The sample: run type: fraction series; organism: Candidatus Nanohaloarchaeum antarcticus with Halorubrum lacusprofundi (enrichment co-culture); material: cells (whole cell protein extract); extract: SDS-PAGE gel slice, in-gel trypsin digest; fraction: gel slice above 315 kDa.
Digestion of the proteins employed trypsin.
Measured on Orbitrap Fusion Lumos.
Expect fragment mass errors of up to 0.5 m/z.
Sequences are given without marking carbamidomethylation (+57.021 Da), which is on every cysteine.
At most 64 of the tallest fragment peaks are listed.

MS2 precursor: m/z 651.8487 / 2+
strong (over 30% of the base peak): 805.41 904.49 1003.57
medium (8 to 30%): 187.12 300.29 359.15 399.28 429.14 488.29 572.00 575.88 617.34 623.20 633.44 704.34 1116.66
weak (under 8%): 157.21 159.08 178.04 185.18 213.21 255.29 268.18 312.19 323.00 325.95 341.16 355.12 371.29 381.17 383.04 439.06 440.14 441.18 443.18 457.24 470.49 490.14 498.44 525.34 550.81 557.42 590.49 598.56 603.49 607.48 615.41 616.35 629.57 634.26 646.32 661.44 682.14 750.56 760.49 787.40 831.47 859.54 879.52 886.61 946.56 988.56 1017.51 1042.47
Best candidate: SVLVVTSEEPSR (99%)
Mass error: +0.1 ppm | Bonds covered: 8 of 11 | Order not shown by the fragments: S1-V2, P10-R12
Explained peaks: y1-H2O 157.21, a2 159.08, b2 187.12, b3 300.29, y3-H2O 341.16, y3 359.15, a4 371.29, b4 399.28, y4 488.29, b5 498.44, y5 617.34, y6 704.34, y7-H2O 787.40, y7 805.41, y8 904.49, y9 1003.57, y10 1116.66